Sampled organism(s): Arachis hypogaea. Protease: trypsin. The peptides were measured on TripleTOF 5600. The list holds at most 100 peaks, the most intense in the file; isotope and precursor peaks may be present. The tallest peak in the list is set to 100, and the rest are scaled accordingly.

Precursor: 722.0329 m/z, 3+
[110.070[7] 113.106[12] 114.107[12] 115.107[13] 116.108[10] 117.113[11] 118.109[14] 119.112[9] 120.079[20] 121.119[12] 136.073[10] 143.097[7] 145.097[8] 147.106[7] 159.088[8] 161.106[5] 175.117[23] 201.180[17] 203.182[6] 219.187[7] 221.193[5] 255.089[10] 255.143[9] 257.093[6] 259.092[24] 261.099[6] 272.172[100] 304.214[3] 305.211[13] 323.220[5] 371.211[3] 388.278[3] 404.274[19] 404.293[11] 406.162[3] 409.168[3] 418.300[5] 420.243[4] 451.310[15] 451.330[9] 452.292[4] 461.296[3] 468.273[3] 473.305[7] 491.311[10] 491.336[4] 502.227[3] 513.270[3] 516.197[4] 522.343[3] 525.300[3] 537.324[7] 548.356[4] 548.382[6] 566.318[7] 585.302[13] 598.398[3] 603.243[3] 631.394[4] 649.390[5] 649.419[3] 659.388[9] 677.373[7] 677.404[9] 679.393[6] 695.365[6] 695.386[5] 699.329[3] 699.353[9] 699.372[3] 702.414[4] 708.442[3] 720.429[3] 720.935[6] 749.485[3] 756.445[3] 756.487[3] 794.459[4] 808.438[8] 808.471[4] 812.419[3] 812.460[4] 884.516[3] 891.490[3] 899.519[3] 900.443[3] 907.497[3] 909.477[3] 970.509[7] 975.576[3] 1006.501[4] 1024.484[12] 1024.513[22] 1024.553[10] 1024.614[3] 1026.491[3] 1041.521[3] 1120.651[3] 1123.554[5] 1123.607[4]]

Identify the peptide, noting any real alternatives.
[iTRAQ8plex]-VSWMTDVAASINPTDPR [99%]

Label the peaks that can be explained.
113.106: tag reporter
114.107: tag reporter
115.107: tag reporter
116.108: tag reporter
117.113: tag reporter
118.109: tag reporter
119.112: tag reporter
121.119: tag reporter
175.117: y1+
255.143: y2-NH3+
272.172: y2+
305.211: tag ion
404.274: b1+
473.305: b2-H2O+
491.311: b2+
585.302: y5+
649.390: a3+
659.388: b3-H2O+
677.404: b3+
699.353: y6+
808.438: b4+
812.419: y7+
909.477: b5+
970.509: y9+
1006.501: b6-H2O+
1024.513: b6+
1041.521: y10+
1123.554: b7+

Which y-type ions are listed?
y1, y2, y5, y6, y7, y9 and y10.

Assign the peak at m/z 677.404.
mz=677.404; ion=b3+; description=the first 3 residues (VSW), charge 1+

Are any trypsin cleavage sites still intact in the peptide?
Zero missed sites.

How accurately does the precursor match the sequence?
Theoretical m/z = 722.0385, thus error = -7.8 ppm.